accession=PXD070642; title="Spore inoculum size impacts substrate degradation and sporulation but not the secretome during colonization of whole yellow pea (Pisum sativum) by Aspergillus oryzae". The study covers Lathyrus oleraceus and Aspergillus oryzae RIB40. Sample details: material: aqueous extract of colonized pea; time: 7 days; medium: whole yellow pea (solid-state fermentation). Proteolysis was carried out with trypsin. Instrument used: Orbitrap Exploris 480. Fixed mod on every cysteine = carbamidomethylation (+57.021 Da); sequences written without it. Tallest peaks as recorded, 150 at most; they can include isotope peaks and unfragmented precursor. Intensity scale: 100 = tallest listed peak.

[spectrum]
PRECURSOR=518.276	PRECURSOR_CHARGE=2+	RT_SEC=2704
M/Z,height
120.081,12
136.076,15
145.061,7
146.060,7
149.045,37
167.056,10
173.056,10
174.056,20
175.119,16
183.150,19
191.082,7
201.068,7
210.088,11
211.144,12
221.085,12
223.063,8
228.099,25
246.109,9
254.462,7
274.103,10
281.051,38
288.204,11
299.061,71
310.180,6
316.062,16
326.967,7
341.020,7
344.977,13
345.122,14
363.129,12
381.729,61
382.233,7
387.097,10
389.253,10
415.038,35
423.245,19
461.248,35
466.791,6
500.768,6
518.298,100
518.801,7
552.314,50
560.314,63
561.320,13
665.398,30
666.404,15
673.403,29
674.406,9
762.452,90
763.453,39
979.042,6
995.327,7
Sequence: DGTPLYLTR (high)
Modified residues: none
Molecular formula: C46H74N12O15
Share of listed intensity explained: 35%
Bonds covered: 6 of 8
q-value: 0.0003
Organism: Aspergillus oryzae
Measured neutral mass: 1034.537 Da
Residues the ladder does not order: D1-G2, L7-T8
Ion assignments: 136.076 is imm Y; 145.061 is a2; 173.056 is b2; 175.119 is y1; 246.109 is a3; 274.103 is b3; 381.729 is y6²⁺; 382.233 is y6²⁺ iso1; 389.253 is y3; 423.245 is y7-H2O²⁺; 552.314 is y4; 665.398 is y5; 666.404 is y5 iso1; 762.452 is y6; 763.453 is y6 iso1